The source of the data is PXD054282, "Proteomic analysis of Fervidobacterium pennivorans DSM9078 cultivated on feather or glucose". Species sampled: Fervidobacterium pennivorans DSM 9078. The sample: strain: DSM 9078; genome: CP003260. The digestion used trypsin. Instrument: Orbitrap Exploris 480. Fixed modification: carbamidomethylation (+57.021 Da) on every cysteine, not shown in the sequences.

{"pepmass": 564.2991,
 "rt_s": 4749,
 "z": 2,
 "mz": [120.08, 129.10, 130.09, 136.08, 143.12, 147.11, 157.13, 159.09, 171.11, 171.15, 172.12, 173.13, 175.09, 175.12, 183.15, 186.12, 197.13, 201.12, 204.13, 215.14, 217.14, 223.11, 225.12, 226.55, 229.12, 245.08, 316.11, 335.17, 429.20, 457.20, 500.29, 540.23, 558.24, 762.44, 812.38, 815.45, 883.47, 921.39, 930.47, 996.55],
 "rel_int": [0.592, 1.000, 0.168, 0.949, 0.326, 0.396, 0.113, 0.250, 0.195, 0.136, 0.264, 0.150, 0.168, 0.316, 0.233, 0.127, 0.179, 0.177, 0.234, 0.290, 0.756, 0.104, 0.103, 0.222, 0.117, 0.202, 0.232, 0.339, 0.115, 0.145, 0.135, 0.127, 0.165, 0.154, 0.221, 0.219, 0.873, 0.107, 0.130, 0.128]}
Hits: {"MIGYEIFVR": "strong, 90%"}
Elemental formula: C53H82N12O13S; Monoisotopic mass: 1126.5845 Da; Intensity explained: 33%; Taxon: Fervidobacterium pennivorans; Stretches of unproven order: G3-V8
Peak labels: 175.12 [y1]; 883.47 [y7]; 996.55 [y8]; 217.14 [a2]; 120.08 [imm(F)]; 136.08 [imm(Y)]